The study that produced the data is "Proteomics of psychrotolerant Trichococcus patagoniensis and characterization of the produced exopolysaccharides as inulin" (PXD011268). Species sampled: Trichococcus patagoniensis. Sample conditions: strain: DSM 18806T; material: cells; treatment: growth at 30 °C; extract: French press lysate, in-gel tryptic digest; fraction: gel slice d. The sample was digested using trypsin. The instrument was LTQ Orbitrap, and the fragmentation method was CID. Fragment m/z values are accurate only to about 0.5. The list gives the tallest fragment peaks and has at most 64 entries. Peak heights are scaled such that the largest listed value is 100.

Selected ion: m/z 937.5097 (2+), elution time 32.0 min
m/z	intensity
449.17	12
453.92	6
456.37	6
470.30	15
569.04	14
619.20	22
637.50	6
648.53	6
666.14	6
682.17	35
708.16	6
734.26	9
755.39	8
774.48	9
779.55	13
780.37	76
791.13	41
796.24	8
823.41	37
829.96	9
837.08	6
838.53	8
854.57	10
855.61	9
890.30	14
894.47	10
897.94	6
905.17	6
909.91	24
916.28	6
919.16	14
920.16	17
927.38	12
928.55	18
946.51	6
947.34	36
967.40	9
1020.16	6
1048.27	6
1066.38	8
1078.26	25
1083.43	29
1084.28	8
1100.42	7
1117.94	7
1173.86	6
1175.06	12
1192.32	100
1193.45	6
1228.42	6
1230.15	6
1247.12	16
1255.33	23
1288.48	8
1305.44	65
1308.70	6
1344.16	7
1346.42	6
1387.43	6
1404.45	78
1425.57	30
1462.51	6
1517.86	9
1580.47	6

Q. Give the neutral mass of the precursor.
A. By the relation M = (m/z − 1.00728) × 2, M is 1873.005 Da.

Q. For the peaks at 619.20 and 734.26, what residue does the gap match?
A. Gap: 115.06 | Match: aspartate (D) | Residue mass: 115.03

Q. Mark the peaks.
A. y4 449.17; b4 470.30; b5 569.04; y6 619.20; b6 682.17; y7 734.26; y8 791.13; b7 796.24; y16^2+ 823.41; y9 890.30; b8 927.38; precursor-H2O^2+ 928.55; y10 947.34; b9-NH3 967.40; b10-NH3 1066.38; y11 1078.26; b10 1083.43; b10 iso1 1084.28; y12 1192.32; y12 iso1 1193.45; b12 1255.33; y13-NH3 1288.48; y13 1305.44; b13-H2O 1308.70; y14-NH3 1387.43; y14 1404.45; b14 1425.57

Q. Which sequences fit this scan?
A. IDKIVINMGVGDAVSNTK
Match probability: 99%

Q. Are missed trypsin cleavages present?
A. 1 altogether: after K3.

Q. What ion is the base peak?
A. The ion y12 accounts for m/z 1192.32: the last 12 residues (NMGVGDAVSNTK), charge 1+.